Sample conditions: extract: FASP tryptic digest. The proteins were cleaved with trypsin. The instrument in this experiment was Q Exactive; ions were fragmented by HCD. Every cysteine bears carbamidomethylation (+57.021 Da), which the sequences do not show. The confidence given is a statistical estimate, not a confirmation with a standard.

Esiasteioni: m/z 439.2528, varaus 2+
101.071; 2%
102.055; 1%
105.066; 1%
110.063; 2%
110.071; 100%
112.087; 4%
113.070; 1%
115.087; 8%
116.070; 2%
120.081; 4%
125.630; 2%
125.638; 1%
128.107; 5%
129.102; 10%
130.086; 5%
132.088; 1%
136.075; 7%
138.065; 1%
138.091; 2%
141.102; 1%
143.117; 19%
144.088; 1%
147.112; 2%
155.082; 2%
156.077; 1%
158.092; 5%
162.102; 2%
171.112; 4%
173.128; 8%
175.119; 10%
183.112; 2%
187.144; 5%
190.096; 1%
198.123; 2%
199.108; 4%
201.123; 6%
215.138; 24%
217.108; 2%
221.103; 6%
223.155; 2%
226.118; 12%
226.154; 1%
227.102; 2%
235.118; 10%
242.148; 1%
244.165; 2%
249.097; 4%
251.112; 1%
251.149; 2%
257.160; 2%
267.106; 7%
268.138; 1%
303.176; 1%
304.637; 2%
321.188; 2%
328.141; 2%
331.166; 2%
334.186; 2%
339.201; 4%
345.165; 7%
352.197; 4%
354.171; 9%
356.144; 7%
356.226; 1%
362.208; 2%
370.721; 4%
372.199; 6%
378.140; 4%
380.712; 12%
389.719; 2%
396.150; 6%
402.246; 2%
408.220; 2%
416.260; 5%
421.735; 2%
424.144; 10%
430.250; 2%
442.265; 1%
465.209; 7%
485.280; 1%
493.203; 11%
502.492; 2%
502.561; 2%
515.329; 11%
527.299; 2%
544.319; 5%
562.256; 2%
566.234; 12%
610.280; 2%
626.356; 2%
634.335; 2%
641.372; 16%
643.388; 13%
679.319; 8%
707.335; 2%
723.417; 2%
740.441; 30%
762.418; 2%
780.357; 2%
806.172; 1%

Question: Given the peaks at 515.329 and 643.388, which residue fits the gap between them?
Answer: The match is glutamine (Q): gap 128.059, residue mass 128.059.

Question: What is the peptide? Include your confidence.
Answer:
* HPQLQRV | 95%

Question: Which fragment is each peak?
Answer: immonium Q (101.071), immonium H (110.071), immonium R-NH3 (112.087), b(2)-H2O (217.108), b(2) (235.118), y(2)-NH3 (257.160), int. PQL (339.201), b(3)-H2O (345.165), y(6)-NH3²⁺ (362.208), y(6)²⁺ (370.721), b(6)-NH3²⁺ (372.199), b(6)²⁺ (380.712), y(3) (402.246), parent-H2O²⁺ (430.250), y(4) (515.329), y(5)-NH3 (626.356), y(5) (643.388), y(6)-NH3 (723.417), y(6) (740.441)

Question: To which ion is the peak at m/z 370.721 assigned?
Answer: The ion at m/z 370.721 is y(6)²⁺, corresponding to the last 6 residues (PQLQRV), charge 2+.

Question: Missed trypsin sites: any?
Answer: 1 altogether: after R6.